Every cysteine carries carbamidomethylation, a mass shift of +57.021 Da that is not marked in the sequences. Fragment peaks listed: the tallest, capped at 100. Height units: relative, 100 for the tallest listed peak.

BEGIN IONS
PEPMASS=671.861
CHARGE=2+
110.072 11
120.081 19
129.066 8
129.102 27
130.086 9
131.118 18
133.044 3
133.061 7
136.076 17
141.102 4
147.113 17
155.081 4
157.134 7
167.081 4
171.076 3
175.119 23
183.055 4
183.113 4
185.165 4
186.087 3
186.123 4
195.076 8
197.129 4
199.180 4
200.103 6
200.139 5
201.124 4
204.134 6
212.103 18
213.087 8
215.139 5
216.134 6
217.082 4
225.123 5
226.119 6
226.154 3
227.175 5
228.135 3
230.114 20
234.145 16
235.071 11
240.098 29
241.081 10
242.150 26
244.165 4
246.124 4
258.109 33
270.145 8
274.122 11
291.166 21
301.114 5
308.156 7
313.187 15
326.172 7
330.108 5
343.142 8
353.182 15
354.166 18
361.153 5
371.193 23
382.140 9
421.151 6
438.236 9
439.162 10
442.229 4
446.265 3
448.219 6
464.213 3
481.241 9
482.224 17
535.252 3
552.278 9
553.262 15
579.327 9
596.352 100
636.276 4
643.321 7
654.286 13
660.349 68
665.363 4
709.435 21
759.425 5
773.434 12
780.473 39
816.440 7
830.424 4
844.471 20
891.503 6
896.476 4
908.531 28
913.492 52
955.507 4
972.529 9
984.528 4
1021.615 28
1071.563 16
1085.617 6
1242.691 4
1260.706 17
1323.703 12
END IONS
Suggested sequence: QELQAIPQM[+15.9949]LR (99%)
Mods: oxidation on M9
Explained intensity: 48%
Bonds covered: 6 of 10
Precursor neutral mass: 1341.707 Da
Assigned peaks:
y1 175.12
y5 660.35
y6 773.43
y7 844.47
y8 972.53
y9 1085.62
b2 258.11
b3 371.19
y5-CH4SO 596.35
y5-NH3 643.32
y6-CH4SO 709.44
y7-CH4SO 780.47
y8-CH4SO 908.53
y8-NH3 955.51
y9-CH4SO 1021.62
b2-H2O 240.10
b2-NH3 241.08
b3-H2O 353.18
b3-NH3 354.17
b4-H2O 481.24
b4-NH3 482.22
b5-H2O 552.28
b5-NH3 553.26
b6-H2O 665.36
a2 230.11
LQA internal 313.19
ELQA internal 442.23

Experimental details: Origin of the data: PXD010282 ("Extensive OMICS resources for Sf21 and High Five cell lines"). Species listed for the study: Spodoptera frugiperda and Trichoplusia ni. Sample conditions: strain: Sf21; material: cells; extract: tryptic peptides, high pH reversed-phase prefractionated; method: MaxQuant Andromeda peak list, HCD FTMS. The proteins had been digested by trypsin. The peak lists were processed by MaxQuant, which moves fragments of known charge to their 1+ m/z.